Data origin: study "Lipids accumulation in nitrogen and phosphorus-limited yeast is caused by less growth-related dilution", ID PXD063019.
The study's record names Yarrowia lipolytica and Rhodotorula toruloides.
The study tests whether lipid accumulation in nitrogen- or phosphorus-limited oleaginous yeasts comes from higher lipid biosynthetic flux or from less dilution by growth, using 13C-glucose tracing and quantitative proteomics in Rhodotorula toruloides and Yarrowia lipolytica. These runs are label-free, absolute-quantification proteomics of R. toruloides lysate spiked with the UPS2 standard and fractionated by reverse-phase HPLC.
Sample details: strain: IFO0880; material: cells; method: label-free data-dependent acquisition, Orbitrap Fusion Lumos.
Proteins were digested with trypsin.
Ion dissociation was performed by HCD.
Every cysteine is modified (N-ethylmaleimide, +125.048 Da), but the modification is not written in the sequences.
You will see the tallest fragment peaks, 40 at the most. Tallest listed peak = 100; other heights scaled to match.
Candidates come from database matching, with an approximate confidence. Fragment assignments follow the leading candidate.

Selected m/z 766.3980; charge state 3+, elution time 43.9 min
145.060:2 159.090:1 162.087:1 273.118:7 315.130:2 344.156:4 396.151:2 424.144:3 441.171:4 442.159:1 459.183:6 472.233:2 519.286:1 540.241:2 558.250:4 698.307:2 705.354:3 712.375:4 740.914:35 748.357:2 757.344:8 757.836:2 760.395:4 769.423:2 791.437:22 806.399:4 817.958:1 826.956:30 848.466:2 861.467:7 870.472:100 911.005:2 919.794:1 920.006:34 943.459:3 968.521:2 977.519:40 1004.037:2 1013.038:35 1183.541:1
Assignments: b2+ = 145.060, b3+ = 273.118, int QAD = 315.130, b4+ = 344.156, b5-H2O+ = 441.171, b5-NH3+ = 442.159, b5+ = 459.183, b6-H2O+ = 540.241, b6+ = 558.250, b8-H2O+ = 698.307, y15++ = 740.914, precursor-H2O+++ = 760.395, y16++ = 791.437, y17-H2O++ = 817.958, y17++ = 826.956, y18-H2O++ = 861.467, y18++ = 870.472, y19-H2O++ = 911.005, y19++ = 920.006, y20-H2O++ = 968.521, y20++ = 977.519, y21-H2O++ = 1004.037, y21++ = 1013.038
Candidate: SGQADVSATPASSVGATPLRTPAR (prob. 0.90)
Modified residues: none | Elemental formula: C95H161N31O35 | Calculated mass: 2296.1771 Da | Share of listed intensity explained: 89% | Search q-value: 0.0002 | Protein: Pre-mRNA-splicing factor CEF1 (FGENESH: predicted gene_3.423, A0A0K3CFY4) | Location: 433-456 | Measured neutral mass: 2296.172 Da | Order not fixed by the main ion series: S1-G2, P10-R24